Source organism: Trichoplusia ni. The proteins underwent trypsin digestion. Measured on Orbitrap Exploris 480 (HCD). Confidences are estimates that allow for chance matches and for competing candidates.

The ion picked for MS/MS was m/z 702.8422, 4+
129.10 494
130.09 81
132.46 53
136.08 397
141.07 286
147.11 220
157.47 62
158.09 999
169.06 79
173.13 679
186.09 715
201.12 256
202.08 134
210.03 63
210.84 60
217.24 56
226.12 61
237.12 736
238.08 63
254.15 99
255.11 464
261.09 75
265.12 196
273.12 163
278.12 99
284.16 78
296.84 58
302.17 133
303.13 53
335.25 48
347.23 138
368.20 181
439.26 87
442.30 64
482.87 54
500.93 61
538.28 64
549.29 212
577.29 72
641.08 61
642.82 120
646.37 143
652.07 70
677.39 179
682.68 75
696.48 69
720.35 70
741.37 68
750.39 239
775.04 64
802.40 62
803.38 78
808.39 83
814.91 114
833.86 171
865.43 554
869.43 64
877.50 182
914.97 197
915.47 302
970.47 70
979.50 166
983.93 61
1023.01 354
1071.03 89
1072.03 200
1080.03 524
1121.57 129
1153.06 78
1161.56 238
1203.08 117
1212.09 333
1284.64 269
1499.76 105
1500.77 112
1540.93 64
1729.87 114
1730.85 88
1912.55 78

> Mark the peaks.
147.11: y1 +K | 347.23: y3 +SI | 549.29: y5 +SD | 677.39: y6 +K | 877.50: y8 +SL | 439.26: y8²⁺ | 1121.57: y10 +ED | 1284.64: y11 +Y | 642.82: y11²⁺ | 1499.76: y13 +SK | 750.39: y13²⁺ | 814.91: y14²⁺ +E | 1729.87: y15 +T | 865.43: y15²⁺ | 577.29: y15³⁺ | 914.97: y16²⁺ +V | 979.50: y17²⁺ +E | 1023.01: y18²⁺ +S | 1080.03: y19²⁺ +N | 1161.56: y20²⁺ +Y | 1212.09: y21²⁺ +T | 808.39: y21³⁺ | 186.09: b2 +NA | 273.12: b3 +S | 129.10: y1-H2O | 130.09: y1-NH3 | 1071.03: y19-H2O²⁺ | 1153.06: y20-NH3²⁺ | 1203.08: y21-H2O²⁺ | 169.06: b2-NH3 | 255.11: b3-H2O | 368.20: b4-H2O | 158.09: a2 | 173.13: int(SI-CO) | 201.12: int(SI) | 202.08: int(NS) | 237.12: int(TY-CO) | 265.12: int(TY) | 278.12: int(YN) | 284.16: int(SIT-H2O) | 302.17: int(SIT) | 136.08: Imm-Y | 915.47: y16²⁺ 13C | 1500.77: y13 13C

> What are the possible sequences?
NASITYNSEVTESKYEDSLKSDSIK
Probability correct: 99%
Lower-ranked matches: none close